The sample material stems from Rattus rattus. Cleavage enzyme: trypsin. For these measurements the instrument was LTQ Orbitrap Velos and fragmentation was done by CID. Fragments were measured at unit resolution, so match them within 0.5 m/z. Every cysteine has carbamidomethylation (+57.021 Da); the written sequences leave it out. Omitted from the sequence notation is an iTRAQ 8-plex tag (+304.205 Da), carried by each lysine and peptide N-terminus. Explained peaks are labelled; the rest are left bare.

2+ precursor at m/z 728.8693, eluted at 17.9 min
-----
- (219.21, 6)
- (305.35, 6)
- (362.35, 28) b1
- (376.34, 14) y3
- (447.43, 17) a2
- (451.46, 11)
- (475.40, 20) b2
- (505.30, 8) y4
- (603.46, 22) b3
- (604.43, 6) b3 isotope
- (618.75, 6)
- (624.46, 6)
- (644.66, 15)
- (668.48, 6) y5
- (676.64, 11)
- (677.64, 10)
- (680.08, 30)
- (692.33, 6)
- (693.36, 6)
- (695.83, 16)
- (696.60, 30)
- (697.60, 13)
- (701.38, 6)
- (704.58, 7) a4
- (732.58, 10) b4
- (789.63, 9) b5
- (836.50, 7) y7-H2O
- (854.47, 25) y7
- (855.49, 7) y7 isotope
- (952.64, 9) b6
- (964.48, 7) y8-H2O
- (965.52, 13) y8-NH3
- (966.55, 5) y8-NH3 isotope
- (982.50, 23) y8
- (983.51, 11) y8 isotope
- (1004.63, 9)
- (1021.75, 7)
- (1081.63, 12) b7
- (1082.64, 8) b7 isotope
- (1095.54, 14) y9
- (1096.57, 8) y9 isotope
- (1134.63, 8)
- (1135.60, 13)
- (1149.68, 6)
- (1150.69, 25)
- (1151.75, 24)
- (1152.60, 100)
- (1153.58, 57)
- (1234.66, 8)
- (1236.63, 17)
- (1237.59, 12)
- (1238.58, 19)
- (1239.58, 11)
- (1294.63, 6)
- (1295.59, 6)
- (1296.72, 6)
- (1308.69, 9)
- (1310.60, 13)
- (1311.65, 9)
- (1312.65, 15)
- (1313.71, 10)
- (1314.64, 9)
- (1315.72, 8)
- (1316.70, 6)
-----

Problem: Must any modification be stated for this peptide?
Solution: No, none to report.

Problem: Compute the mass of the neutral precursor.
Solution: 1455.724 Da; that is (m/z − 1.00728) times 2.

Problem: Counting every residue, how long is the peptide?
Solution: The peptide is 10 residues long.

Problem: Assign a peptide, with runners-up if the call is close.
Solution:
1. GLQEGYENSR 99%